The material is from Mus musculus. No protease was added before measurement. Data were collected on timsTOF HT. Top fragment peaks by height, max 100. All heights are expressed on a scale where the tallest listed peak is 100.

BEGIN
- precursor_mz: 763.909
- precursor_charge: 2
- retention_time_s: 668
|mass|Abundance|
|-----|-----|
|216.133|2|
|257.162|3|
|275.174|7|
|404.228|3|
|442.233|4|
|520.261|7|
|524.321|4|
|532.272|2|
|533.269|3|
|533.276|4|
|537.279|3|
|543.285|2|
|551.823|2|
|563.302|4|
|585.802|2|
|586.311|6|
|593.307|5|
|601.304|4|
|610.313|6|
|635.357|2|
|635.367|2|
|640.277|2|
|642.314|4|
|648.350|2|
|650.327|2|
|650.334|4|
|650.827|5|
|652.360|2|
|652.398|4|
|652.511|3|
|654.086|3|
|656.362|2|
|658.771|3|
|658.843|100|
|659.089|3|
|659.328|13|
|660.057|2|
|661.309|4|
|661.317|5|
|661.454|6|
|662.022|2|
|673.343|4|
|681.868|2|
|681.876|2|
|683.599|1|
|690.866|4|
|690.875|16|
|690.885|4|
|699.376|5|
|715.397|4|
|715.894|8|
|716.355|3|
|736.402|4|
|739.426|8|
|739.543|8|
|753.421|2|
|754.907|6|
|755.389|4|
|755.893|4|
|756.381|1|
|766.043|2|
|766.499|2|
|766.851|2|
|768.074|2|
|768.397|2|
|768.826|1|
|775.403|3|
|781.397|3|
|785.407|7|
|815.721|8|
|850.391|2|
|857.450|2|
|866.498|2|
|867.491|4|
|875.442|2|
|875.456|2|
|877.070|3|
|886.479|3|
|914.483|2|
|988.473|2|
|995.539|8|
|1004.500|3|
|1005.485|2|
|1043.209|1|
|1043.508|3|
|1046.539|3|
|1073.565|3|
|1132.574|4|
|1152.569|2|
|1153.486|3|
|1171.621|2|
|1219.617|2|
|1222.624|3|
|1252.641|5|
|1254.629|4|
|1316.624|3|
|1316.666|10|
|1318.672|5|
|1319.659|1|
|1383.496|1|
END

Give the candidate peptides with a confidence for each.
* PLPSKETIEQEKQ (very high, 99%)

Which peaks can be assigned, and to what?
{"216.13": "internal SK", "257.16": "y2-H2O", "275.17": "y2", "442.23": "internal PSKE", "532.27": "y4", "601.30": "y10-H2O^2", "610.31": "y10^2", "650.33": "y11-NH3^2", "652.36": "b6", "656.36": "internal PSKETI", "658.84": "y11^2", "661.32": "y5", "681.87": "b12-H2O^2", "690.88": "b12^2", "736.40": "b7-NH3", "753.42": "b7", "754.91": "p-H2O^2", "755.39": "p-NH3^2", "755.89": "p-NH3^2 isotope", "756.38": "y6-H2O", "857.45": "y7-H2O", "866.50": "b8", "875.44": "y7", "995.54": "b9", "1004.50": "y8", "1132.57": "y9", "1219.62": "y10", "1252.64": "b11", "1316.67": "y11"}

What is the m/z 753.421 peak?
The ion observed at m/z 753.421 is b7. It represents the first 7 residues (PLPSKET), charge 1+.

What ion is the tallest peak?
m/z 658.843 corresponds to y11^2, i.e. the last 11 residues (PSKETIEQEKQ), charge 2+.

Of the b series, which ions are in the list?
b6, b7, b8, b9, b11 and b12.